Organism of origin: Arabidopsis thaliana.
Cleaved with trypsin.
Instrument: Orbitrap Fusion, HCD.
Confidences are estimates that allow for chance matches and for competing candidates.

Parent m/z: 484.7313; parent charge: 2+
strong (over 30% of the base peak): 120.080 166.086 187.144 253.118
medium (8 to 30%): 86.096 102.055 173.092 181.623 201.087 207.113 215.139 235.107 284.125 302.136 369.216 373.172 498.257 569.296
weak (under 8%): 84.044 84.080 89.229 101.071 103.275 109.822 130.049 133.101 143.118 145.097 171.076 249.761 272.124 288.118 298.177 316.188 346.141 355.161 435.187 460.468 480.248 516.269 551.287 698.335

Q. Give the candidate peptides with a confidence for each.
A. TLTAEAESF
Posterior probability: 99%

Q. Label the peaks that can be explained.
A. 166.086 [y(1)], 253.118 [y(2)], 215.139 [b(2)], 316.188 [b(3)], 516.269 [b(5)], 235.107 [y(2)-18], 435.187 [y(4)-18], 298.177 [b(3)-18], 369.216 [b(4)-18], 498.257 [b(5)-18], 569.296 [b(6)-18], 698.335 [b(7)-18], 187.144 [a(2)], 145.097 [TA-28 internal], 173.092 [TA internal], 201.087 [AE internal], 272.124 [AEA internal], 284.125 [TAE-18 internal], 288.118 [AES internal], 302.136 [TAE internal], 373.172 [TAEA internal], 84.044 [imm E-18], 86.096 [imm L/I], 102.055 [imm E], 120.080 [imm F]

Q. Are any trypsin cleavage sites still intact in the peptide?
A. Zero missed sites.

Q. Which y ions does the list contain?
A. y1 and y2.